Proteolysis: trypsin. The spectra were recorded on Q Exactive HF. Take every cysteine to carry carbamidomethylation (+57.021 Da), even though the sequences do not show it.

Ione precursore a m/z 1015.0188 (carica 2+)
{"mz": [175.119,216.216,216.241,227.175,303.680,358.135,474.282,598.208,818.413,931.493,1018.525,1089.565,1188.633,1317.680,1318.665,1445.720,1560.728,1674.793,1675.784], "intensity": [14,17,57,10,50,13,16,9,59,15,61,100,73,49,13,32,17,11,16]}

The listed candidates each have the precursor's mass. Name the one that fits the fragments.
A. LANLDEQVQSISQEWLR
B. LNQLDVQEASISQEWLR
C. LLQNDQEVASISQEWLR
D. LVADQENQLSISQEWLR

C, LLQNDQEVASISQEWLR. Counting the matched b and y ions gives 5 for A, 7 for B, 11 for C and 5 for D.

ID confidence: 99%
Peaks accounted for: y1 at 175.12, b2 at 227.18, int. QND at 358.14, y3 at 474.28, y6 at 818.41, y7 at 931.49, y8 at 1018.53, y9 at 1089.57, y10 at 1188.63, y11 at 1317.68, y12 at 1445.72, y14 at 1674.79, y14 13C at 1675.78